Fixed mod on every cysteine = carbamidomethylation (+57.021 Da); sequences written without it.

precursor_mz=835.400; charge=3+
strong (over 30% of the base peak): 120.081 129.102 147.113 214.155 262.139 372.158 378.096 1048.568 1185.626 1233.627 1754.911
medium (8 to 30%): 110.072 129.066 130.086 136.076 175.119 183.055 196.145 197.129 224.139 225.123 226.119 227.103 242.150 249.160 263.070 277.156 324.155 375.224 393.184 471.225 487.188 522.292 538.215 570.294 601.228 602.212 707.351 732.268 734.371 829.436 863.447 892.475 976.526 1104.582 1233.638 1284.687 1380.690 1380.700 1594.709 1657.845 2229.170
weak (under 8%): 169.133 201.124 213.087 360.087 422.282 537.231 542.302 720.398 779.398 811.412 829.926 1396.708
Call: QIM[Oxidation]DDMPPEFVHGVIQEFIDK (99%)
Mods: oxidation on M3
Chemical formula: C112H170N26O35S2
Explained intensity: 69%
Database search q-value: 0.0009
Order taken from the database: Q1-I2, M3-M6, P8-F10, G13-V14, Q16-E17
Annotation: 1754.911 [y15], 120.081 [imm(F)], 1185.626 [y10], 372.158 [b3-NH3], 214.155 [a2], 262.139 [y2], 378.096 [int M[Oxidation]DD], 1048.568 [y9], 147.113 [y1], 129.102 [y1-H2O], 110.072 [imm(H)], 602.212 [b5-NH3], 522.292 [y4], 375.224 [y3], 324.155 [int PPE], 130.086 [y1-NH3], 263.070 [int M[Oxidation]D], 732.268 [b6-H2O], 570.294 [int PPEFV], 1657.845 [y14], 829.436 [y14^2], 892.475 [y7], 242.150 [b2], 707.351 [int PPEFVH], 224.139 [b2-H2O], 487.188 [b4-NH3], 227.103 [int PE], 601.228 [b5-H2O], 1594.709 [b14-H2O], 225.123 [b2-NH3], 1284.687 [y11], 471.225 [int PPEF], 779.398 [y6]

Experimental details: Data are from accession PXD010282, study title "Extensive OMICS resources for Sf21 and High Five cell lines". Organisms in this study: Spodoptera frugiperda and Trichoplusia ni. The sample: strain: Sf21; material: cells; extract: tryptic peptides, high pH reversed-phase prefractionated; method: MaxQuant Andromeda peak list, HCD FTMS. Cleaved with trypsin. The peak lists were processed by MaxQuant, which moves fragments of known charge to their 1+ m/z.